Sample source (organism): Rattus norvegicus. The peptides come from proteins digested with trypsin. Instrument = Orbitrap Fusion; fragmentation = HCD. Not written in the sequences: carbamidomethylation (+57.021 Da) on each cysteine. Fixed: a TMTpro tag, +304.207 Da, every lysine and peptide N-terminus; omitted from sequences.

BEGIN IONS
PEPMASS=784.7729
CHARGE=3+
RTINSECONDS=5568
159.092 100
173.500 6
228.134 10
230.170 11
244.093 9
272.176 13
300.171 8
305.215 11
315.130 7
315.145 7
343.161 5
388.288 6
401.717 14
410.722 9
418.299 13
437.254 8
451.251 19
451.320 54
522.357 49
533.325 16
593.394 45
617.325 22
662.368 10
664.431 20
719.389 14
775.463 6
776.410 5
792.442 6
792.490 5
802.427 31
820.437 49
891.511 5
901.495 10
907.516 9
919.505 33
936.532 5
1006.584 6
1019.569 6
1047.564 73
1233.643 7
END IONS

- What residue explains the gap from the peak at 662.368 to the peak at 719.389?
  The gap comes to 57.021. The residue that fits is glycine (G), residue mass 57.021.

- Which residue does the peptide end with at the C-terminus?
  The residue is lysine (K).

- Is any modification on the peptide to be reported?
  None.

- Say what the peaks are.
    451.320 y1
  522.357 y2
  593.394 y3
  664.431 y4
  792.490 y5
  907.516 y6
  1006.584 y7
  418.299 b1
  533.325 b2
  662.368 b3
  719.389 b4
  820.437 b5
  919.505 b6
  1047.564 b7
  1233.643 b8
  775.463 y5-NH3
  802.427 b5-H2O
  901.495 b6-H2O
  792.442 a5
  891.511 a6
  1019.569 a7
  228.134 VQ internal
  244.093 DQ internal
  272.176 WI-CO internal
  300.171 WI internal
  315.130 DQA internal
  315.145 QW internal
  343.161 VDQ internal
  159.092 W immonium
  305.215 whole tag

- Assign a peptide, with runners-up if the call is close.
  LDEGTVQWIVDQAAAK [near certain, 99%]